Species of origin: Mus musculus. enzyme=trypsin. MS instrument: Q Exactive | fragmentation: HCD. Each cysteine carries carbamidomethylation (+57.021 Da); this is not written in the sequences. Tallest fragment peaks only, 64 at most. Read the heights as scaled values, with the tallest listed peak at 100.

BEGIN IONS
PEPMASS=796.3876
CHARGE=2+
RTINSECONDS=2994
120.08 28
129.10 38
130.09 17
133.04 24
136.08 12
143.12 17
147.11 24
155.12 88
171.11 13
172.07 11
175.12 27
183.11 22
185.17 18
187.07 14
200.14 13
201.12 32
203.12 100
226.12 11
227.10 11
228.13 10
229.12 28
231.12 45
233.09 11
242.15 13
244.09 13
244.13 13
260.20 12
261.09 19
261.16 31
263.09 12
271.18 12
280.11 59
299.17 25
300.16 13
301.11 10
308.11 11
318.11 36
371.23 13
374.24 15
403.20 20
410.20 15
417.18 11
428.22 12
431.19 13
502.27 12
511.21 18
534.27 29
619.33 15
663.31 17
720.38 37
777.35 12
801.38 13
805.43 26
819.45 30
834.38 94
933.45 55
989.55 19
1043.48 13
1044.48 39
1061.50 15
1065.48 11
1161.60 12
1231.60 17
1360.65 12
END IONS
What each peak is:
y1-H2O: 129.10
y1-NH3: 130.09
y1: 147.11
a2: 201.12
b2: 229.12
y2: 260.20
y3-H2O: 371.23
y5: 619.33
y6: 720.38
y7: 819.45
y9: 989.55
y11: 1161.60
Interpretation: IDSDGDGLVTTEELK
Assignment confidence: confident
Other contenders: nothing close
Mods: none | Explained intensity: 19% | Protein: Reticulocalbin-1 (Rcn1, Q05186) | Location: 85-99 | Organism: Mus musculus
Probable co-eluting peptide: VMEGLQVGNECLNK/2 at m/z 795.88, with b2 231.12, y2 261.16, y3 374.24, b4 417.18, y4 534.27, y5 663.31, y7 834.38, y8 933.45, y9 1061.50, y11 1231.60, y12 1360.65